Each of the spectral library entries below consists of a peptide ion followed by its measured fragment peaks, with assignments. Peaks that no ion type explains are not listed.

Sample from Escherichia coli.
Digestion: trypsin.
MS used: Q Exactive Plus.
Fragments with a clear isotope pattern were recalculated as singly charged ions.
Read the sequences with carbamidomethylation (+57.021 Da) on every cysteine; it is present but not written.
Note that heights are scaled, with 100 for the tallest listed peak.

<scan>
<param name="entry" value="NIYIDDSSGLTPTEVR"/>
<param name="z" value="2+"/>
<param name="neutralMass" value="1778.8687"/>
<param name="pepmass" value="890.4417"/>
<mz_array>136.076 175.120 200.140 228.134 391.199 601.332 702.379 872.472 1046.552 1276.592 1389.685</mz_array>
<intensity_array>12 13 84 77 69 53 34 18 23 100 51</intensity_array>
<assignment>"imm(Y)" "y1" "a2" "b2" "b3" "y5" "y6" "y8" "y10" "b12" "y13"</assignment>
</scan>
Est. probability: 99%

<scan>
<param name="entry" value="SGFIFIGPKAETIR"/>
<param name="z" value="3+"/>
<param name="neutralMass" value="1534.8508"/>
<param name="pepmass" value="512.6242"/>
<mz_array>117.066 120.081 145.061 175.119 200.139 226.155 233.164 261.159 292.129 318.181 407.741 589.327 814.475 871.495 984.581 1131.651 1244.735 1391.797</mz_array>
<intensity_array>11 84 9 9 25 1 25 14 11 2 3 3 7 59 26 100 73 13</intensity_array>
<assignment>"a2" "imm(F)" "b2" "y1" "internal-KA" "internal-PK" "internal-FI-CO" "internal-FI" "b3" "internal-GFI" "y7²⁺" "y5" "y7" "y8" "y9" "y10" "y11" "y12"</assignment>
</scan>
Est. probability: 99%

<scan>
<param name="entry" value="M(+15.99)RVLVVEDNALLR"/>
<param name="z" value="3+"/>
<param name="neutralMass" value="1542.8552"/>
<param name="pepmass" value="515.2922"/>
<mz_array>102.056 175.119 229.118 288.204 401.286 472.327 551.368 586.367 615.366 701.393 714.431 812.427 813.415 830.433 929.490</mz_array>
<intensity_array>18 26 7 48 11 13 9 37 100 47 31 9 9 36 15</intensity_array>
<assignment>"imm(E)" "y1" "internal-VE" "y2" "y3" "y4" "b5-CH4SO" "y5" "b5" "y6" "b6" "y7-H2O" "y7-NH3" "y7" "y8"</assignment>
</scan>
Est. probability: 99%